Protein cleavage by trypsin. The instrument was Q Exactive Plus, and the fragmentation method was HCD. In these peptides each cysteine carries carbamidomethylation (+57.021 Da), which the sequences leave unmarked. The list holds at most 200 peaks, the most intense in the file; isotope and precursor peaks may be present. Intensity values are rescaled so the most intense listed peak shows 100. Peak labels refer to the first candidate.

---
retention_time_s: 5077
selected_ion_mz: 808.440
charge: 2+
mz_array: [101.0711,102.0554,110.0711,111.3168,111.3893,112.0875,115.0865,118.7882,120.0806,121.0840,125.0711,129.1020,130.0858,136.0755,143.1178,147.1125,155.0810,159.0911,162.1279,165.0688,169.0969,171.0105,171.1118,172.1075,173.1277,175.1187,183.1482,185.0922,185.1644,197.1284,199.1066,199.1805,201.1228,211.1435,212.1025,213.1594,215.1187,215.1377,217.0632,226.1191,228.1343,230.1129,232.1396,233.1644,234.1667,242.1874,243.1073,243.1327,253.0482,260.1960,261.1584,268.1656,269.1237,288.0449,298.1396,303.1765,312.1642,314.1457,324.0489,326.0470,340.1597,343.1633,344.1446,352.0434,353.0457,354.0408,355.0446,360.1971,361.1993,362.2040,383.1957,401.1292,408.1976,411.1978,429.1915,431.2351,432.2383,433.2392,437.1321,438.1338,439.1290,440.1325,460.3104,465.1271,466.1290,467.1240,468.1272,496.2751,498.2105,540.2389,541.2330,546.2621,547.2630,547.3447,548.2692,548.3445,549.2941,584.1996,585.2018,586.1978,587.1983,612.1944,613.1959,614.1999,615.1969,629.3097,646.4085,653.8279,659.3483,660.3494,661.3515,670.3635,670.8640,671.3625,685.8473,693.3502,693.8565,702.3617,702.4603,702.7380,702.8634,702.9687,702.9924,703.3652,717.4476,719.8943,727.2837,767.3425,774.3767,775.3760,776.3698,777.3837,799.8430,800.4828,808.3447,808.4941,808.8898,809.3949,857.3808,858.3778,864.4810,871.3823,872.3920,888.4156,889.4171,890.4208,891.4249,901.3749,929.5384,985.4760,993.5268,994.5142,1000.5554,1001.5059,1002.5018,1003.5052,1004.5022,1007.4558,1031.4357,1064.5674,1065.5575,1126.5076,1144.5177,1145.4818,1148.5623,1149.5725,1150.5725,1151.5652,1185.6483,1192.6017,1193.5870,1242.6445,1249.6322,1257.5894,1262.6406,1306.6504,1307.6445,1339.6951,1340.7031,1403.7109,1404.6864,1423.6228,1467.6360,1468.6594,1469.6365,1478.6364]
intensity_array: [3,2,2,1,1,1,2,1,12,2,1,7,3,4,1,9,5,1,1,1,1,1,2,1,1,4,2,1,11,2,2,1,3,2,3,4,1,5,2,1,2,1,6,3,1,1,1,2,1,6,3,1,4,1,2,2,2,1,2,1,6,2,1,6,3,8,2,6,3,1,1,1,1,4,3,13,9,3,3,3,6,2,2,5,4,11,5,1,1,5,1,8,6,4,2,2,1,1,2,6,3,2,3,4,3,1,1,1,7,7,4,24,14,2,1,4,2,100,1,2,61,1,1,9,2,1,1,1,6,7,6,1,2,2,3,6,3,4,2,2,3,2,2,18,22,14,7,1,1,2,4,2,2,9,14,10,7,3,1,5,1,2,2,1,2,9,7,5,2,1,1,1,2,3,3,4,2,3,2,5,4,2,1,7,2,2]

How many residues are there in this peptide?
Residue count: 17.

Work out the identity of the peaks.
immonium E = 102.0554; y_1-H2O = 129.1020; y_1-NH3 = 130.0858; y_1 = 147.1125; a_2 = 185.1644; int PGG = 212.1025; b_2 = 213.1594; y_2-H2O = 242.1874; int GGGA = 243.1073; y_2 = 260.1960; int PGGG = 269.1237; int PGGGA = 340.1597; int PGGGAA = 411.1978; y_4 = 460.3104; y_5 = 547.3447; y_5 M+1 = 548.3445; y_6 = 646.4085; y_14++ = 653.8279; y_15-CH4SO++ = 670.3635; y_15-CH4SO++ M+1 = 670.8640; y_15-CH4SO++ M+2 = 671.3625; y_15-H2O++ = 693.3502; y_15-H2O++ M+1 = 693.8565; y_15++ = 702.3617; y_15++ M+1 = 702.8634; y_15++ M+2 = 703.3652; y_7 = 717.4476; y_8-CH4SO = 800.4828; y_8 = 864.4810; y_9 = 993.5268; y_10 = 1064.5674; y_13-CH4SO = 1185.6483; y_13 = 1249.6322; y_14 = 1306.6504; y_14 M+1 = 1307.6445; y_15 = 1403.7109

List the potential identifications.
LVPGGGAAEM[Oxidation]AVSSILK
How sure: 99%

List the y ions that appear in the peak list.
y1, y2, y4, y5, y6, y7, y8, y9, y10, y13, y14 and y15.

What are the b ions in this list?
b2.

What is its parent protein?
T-complex protein 1 subunit gamma (Mp_7g14360, A0AAF6BZI4), residues 407 to 423; the same sequence is also encoded elsewhere (other genes: 1).